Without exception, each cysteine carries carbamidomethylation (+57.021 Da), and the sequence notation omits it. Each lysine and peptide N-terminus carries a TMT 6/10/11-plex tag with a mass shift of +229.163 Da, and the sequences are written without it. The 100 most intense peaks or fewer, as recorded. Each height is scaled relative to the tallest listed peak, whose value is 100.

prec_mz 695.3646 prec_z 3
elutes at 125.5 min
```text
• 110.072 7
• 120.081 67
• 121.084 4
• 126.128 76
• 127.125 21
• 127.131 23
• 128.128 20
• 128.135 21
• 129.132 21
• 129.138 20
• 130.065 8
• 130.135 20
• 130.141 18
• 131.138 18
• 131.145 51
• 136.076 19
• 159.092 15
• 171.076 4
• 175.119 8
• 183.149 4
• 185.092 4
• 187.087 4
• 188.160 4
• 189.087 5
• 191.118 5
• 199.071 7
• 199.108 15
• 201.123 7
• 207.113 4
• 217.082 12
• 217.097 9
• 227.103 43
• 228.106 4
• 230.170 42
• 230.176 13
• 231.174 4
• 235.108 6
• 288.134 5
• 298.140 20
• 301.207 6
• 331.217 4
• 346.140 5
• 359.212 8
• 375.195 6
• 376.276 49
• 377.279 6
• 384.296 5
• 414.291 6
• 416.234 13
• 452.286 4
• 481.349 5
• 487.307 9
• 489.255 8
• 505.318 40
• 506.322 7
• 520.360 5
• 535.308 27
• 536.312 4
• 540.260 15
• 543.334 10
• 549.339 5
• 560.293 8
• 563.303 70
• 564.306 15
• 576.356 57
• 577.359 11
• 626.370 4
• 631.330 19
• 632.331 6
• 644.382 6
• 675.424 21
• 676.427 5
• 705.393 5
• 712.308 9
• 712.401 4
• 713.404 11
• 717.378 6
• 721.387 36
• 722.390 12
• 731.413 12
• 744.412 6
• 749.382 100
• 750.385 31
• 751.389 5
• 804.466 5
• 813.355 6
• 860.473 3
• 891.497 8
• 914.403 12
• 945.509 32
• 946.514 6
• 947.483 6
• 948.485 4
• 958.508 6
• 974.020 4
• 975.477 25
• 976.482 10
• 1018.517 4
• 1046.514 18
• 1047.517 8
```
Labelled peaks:
376.276 → y1
505.318 → y2
576.356 → y3
675.424 → y4
804.466 → y5
891.497 → y6
359.212 → b1
416.234 → b2
563.303 → b3
749.382 → b4
975.477 → b6
1046.514 → b7
487.307 → y2-H2O
331.217 → a1
535.308 → a3
721.387 → a4
947.483 → a6
1018.517 → a7
189.087 → SE-CO internal
199.071 → SE-H2O internal
199.108 → PE-CO internal
207.113 → FS-CO internal
217.082 → SE internal
217.097 → FS-H2O internal
227.103 → PE internal
235.108 → FS internal
298.140 → PEA internal
120.081 → F immonium
159.092 → W immonium
230.170 → cleaved tag
126.128 → reporter
127.125 → reporter
127.131 → reporter
128.128 → reporter
128.135 → reporter
129.132 → reporter
129.138 → reporter
130.135 → reporter
130.141 → reporter
131.138 → reporter
131.145 → reporter
121.084 → F immonium M+1
228.106 → PE internal M+1
231.174 → cleaved tag M+1
377.279 → y1 M+1
506.322 → y2 M+1
536.312 → a3 M+1
564.306 → b3 M+1
577.359 → y3 M+1
676.427 → y4 M+1
722.390 → a4 M+1
750.385 → b4 M+1
751.389 → b4 M+2
948.485 → a6 M+1
976.482 → b6 M+1
1047.517 → b7 M+1
First choice: EGFWPEAFSEVAEK, 0.99
Elemental formula: C92[13C]8H144N18[15N]2O28; Theoretical neutral mass: 2083.0668 Da; Precursor mass error: +2.5 ppm; Bonds covered: 12 of 13; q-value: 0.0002; Neutral mass: 2083.072 Da

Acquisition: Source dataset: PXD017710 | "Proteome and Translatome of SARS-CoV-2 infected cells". Species: Homo sapiens. Protease: trypsin. Acquisition details: instrument Q Exactive HF, fragmentation HCD.